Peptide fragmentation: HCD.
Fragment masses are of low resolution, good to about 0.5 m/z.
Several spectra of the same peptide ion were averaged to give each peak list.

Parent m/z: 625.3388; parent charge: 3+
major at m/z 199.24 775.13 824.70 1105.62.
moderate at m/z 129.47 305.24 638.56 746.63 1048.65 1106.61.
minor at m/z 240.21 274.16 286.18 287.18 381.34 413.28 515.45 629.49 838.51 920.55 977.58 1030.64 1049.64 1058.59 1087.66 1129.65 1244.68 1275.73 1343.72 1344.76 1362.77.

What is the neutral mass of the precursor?
Taking the proton mass 1.00728 off the m/z and then multiplying by 3 gives 1872.995 Da.

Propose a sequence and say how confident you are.
LLVGESGIGPIDRFDASK
Estimated confidence: secure
Next best: nothing close

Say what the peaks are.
{"199.24": "a2", "305.24": "y3", "629.49": "y12-18^2", "638.56": "y12^2", "746.63": "y14^2", "775.13": "y15^2", "824.70": "y16^2", "838.51": "y7", "1030.64": "y9-18", "1048.65": "y9", "1049.64": "y9 M+1", "1087.66": "y10-18", "1105.62": "y10", "1106.61": "y10 M+1", "1275.73": "y12", "1362.77": "y13"}

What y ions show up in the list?
y3, y7, y9, y10, y12, y13, y14, y15 and y16.

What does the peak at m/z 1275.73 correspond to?
The identity of the m/z 1275.73 peak is y12: the last 12 residues (GIGPIDRFDASK), charge 1+.